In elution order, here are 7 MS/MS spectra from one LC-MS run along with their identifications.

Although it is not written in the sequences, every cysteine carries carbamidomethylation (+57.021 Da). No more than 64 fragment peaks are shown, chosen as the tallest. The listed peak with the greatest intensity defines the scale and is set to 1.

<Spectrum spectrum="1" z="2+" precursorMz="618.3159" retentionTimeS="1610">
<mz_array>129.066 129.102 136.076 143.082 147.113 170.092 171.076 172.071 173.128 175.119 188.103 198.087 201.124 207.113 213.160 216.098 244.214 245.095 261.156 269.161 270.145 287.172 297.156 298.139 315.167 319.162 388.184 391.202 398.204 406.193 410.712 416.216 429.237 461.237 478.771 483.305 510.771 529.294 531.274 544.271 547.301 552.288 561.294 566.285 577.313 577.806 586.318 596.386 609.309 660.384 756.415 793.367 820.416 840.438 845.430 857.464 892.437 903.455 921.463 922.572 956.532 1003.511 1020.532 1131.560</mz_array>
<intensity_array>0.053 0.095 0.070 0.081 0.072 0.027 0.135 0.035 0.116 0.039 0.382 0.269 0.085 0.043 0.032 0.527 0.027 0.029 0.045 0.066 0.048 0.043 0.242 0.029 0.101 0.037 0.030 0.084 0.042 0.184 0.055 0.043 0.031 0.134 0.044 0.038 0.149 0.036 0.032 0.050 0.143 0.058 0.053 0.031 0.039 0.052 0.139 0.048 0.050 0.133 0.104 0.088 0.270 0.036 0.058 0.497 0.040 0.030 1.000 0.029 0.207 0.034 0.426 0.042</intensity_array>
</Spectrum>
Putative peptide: NTVTCIRPM(+15.99)K
Confidence: 99%
Fragment annotation: 147.113 y1, 391.202 y3, 547.301 y4, 660.384 y5, 820.416 y6, 410.712 y6^2, 921.463 y7, 461.237 y7^2, 1020.532 y8, 510.771 y8^2, 561.294 y9^2, 216.098 b2, 315.167 b3, 416.216 b4, 845.430 b7, 129.102 y1-H2O, 483.305 y4-CH4SO, 529.294 y4-H2O, 596.386 y5-CH4SO, 756.415 y6-CH4SO, 857.464 y7-CH4SO, 903.455 y7-H2O, 429.237 y7-CH4SO^2, 956.532 y8-CH4SO, 1003.511 y8-NH3, 478.771 y8-CH4SO^2, 552.288 y9-H2O^2, 198.087 b2-H2O, 297.156 b3-H2O, 298.139 b3-NH3, 398.204 b4-H2O, 188.103 a2, 287.172 a3, 586.318 prec-CH4SO^2, 609.309 prec-H2O^2, 173.128 internal-TV-CO, 201.124 internal-TV, 245.095 internal-PM(+15.99), 531.274 internal-TCIR

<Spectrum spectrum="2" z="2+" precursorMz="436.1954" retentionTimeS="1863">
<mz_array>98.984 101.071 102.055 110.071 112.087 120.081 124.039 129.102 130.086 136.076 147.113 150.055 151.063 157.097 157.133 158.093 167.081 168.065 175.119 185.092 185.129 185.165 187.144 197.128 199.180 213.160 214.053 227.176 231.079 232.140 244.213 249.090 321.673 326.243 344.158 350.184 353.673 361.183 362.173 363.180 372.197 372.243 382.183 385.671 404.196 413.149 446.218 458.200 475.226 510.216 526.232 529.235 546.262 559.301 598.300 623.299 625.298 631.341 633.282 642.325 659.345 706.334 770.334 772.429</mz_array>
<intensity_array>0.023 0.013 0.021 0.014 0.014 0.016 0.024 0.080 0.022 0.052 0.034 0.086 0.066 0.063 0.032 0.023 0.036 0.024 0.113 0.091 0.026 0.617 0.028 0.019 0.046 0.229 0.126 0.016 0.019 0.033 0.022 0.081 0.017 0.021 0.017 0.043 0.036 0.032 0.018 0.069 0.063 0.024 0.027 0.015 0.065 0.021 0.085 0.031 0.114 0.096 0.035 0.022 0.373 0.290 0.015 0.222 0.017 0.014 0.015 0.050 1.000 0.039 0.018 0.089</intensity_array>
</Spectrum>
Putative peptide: TM(+15.99)LM(+15.99)MGR
Confidence: 90%
Fragment annotation: 175.119 y1, 232.140 y2, 363.180 y3, 510.216 y4, 623.299 y5, 770.334 y6, 385.671 y6^2, 249.090 b2, 362.173 b3, 158.093 y1-NH3, 446.218 y4-CH4SO, 559.301 y5-CH4SO, 706.334 y6-CH4SO, 353.673 y6-CH4SO^2, 185.092 b2-CH4SO, 231.079 b2-H2O, 404.196 prec-CH4SO^2, 112.087 imm(R-NH3)
Likely interfering peptide: VILANGER [z=2] - 213.160 b2, 326.243 b3, 361.183 y3, 475.226 y4, 546.262 y5, 659.345 y6, 772.429 y7

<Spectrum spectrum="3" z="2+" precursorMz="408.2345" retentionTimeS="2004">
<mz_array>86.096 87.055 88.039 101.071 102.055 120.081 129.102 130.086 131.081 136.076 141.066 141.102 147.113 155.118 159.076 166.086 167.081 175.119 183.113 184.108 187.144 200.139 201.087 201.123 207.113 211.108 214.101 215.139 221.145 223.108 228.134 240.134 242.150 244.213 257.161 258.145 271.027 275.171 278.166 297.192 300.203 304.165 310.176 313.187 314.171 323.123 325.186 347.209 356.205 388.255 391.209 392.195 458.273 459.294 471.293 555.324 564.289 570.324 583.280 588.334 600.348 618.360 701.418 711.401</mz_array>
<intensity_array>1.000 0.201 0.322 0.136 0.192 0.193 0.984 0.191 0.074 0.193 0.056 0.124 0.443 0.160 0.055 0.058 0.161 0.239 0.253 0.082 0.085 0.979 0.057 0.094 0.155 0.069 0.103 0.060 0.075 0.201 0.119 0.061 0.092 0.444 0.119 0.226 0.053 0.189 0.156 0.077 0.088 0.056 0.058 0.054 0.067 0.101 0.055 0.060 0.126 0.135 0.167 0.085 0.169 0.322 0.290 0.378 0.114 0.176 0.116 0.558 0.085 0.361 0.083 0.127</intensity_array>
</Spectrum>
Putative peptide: NLEALQK
Confidence: 99%
Fragment annotation: 147.113 y1, 275.171 y2, 388.255 y3, 459.294 y4, 588.334 y5, 701.418 y6, 228.134 b2, 129.102 y1-H2O, 130.086 y1-NH3, 257.161 y2-H2O, 258.145 y2-NH3, 570.324 y5-H2O, 211.108 b2-NH3, 87.055 a1, 200.139 a2, 313.187 internal-ALQ, 314.171 internal-LEA, 86.096 imm(L/I), 101.071 imm(Q), 102.055 imm(E)

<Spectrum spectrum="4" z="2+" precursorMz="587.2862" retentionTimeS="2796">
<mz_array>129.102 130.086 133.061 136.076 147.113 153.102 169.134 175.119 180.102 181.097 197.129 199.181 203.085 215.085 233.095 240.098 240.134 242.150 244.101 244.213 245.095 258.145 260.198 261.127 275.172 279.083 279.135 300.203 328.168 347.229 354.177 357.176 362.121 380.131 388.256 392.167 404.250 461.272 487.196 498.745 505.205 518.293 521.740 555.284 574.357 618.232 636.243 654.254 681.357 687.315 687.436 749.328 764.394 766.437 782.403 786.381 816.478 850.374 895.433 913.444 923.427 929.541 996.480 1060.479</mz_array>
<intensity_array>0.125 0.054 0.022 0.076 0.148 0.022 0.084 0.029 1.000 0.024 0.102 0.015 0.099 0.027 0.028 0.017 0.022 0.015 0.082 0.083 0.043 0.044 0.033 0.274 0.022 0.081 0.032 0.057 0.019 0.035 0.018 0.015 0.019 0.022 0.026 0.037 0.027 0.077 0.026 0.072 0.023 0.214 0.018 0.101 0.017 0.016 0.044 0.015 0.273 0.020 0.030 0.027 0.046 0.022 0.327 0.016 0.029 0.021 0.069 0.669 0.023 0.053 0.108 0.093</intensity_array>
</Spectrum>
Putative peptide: IM(+15.99)MTYGGGSIK
Confidence: 99%
Fragment annotation: 147.113 y1, 260.198 y2, 347.229 y3, 404.250 y4, 461.272 y5, 518.293 y6, 681.357 y7, 782.403 y8, 913.444 y9, 1060.479 y10, 261.127 b2, 392.167 b3, 129.102 y1-H2O, 130.086 y1-NH3, 764.394 y8-H2O, 895.433 y9-H2O, 996.480 y10-CH4SO, 521.740 y10-H2O^2, 197.129 b2-CH4SO, 328.168 b3-CH4SO, 850.374 b9-CH4SO, 555.284 prec-CH4SO^2, 215.085 internal-MT-H2O, 233.095 internal-MT, 240.134 internal-GSI-H2O, 258.145 internal-GSI, 279.083 internal-M(+15.99)M, 362.121 internal-M(+15.99)MT-H2O, 380.131 internal-M(+15.99)MT, 136.076 imm(Y)

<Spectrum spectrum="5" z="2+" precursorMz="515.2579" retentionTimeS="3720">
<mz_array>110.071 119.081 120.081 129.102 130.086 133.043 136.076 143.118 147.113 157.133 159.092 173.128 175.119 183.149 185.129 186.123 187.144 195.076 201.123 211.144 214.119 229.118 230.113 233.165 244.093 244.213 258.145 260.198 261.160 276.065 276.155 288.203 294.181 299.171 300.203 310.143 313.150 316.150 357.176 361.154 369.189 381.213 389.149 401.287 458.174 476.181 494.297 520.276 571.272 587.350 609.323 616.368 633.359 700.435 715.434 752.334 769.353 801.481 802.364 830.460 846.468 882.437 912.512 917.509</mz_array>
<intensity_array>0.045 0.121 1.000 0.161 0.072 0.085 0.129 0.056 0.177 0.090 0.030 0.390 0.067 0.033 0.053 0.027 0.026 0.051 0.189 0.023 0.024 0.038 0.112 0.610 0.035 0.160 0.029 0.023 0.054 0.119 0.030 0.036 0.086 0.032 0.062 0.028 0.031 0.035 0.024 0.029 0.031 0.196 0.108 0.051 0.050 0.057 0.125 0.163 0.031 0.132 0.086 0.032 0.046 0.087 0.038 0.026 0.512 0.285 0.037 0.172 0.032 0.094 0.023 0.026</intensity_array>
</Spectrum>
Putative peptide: FICDISFK
Confidence: 99%
Fragment annotation: 147.113 y1, 294.181 y2, 381.213 y3, 494.297 y4, 609.323 y5, 769.353 y6, 882.437 y7, 261.160 b2, 129.102 y1-H2O, 130.086 y1-NH3, 752.334 y6-NH3, 233.165 a2, 173.128 internal-IS-CO, 201.123 internal-IS, 229.118 internal-DI, 276.065 internal-CD, 316.150 internal-DIS, 389.149 internal-ICD, 476.181 internal-CDIS, 120.081 imm(F), 133.043 imm(C(cam))

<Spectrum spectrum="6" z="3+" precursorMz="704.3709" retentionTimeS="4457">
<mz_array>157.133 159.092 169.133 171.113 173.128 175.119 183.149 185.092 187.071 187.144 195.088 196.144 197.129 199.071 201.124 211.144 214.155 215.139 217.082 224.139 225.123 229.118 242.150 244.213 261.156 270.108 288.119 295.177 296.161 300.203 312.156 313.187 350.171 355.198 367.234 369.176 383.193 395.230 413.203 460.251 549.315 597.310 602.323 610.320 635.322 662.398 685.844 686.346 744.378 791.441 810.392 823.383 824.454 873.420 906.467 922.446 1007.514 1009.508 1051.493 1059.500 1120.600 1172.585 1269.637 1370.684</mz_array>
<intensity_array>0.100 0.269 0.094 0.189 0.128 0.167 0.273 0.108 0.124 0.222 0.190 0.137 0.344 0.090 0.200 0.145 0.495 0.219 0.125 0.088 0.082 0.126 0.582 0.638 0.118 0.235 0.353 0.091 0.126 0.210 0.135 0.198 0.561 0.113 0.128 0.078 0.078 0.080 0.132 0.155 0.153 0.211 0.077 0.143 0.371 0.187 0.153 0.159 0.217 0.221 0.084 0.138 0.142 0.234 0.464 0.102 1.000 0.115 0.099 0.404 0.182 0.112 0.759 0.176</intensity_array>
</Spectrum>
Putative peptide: QLAVESITPLWEFHAQNK
Confidence: 99%
Fragment annotation: 261.156 y2, 460.251 y4, 597.310 y5, 744.378 y6, 873.420 y7, 1059.500 y8, 1172.585 y9, 1269.637 y10, 635.322 y10^2, 1370.684 y11, 685.844 y11^2, 242.150 b2, 313.187 b3, 224.139 b2-H2O, 225.123 b2-NH3, 295.177 b3-H2O, 296.161 b3-NH3, 395.230 b4-NH3, 610.320 b6-H2O, 824.454 b8-H2O, 214.155 a2, 810.392 internal-PLWEFH, 159.092 imm(W), 686.346 y11^2 13C

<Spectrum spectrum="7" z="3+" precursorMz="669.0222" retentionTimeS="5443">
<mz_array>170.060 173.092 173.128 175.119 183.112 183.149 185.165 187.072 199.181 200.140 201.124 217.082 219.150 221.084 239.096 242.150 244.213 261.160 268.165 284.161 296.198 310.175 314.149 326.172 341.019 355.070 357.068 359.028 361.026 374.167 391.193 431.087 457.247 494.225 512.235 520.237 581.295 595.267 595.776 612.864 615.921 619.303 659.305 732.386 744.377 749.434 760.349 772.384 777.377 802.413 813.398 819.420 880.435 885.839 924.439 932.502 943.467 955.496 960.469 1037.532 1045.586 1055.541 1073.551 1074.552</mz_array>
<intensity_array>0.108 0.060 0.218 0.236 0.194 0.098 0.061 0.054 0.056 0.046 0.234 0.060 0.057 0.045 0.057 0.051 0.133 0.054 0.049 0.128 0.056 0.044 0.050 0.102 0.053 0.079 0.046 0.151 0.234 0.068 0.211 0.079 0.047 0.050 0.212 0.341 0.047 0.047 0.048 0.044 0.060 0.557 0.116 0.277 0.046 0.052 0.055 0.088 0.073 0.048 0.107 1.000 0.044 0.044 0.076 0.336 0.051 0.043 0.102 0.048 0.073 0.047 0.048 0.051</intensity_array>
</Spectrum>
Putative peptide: VTTPLDADFLISLVESER
Confidence: 99%
Fragment annotation: 175.119 y1, 391.193 y3, 520.237 y4, 619.303 y5, 732.386 y6, 819.420 y7, 932.502 y8, 1045.586 y9, 201.124 b2, 813.398 b8, 960.469 b9, 1073.551 b10, 374.167 y3-NH3, 183.112 b2-H2O, 284.161 b3-H2O, 1055.541 b10-H2O, 173.128 a2, 187.072 internal-DA, 217.082 internal-ES, 261.160 internal-FL, 326.172 internal-PLD, 512.235 internal-PLDAD, 659.305 internal-PLDADF, 1074.552 b10 13C

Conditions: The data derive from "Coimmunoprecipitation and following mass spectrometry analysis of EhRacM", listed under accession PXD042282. organism=Entamoeba histolytica HM-1:IMSS. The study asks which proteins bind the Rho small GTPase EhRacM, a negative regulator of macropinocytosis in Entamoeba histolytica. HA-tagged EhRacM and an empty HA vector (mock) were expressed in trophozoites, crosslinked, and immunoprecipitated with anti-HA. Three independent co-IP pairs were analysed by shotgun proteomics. Recorded for this sample: strain: HM-1:IMSS; material: trophozoites; genotype: empty vector (pEhEx-HA mock); treatment: DSP crosslinking; medium: BIS medium; extract: anti-HA co-immunoprecipitation eluate. Digested with trypsin. Measurements were performed with Orbitrap Fusion Lumos as the instrument.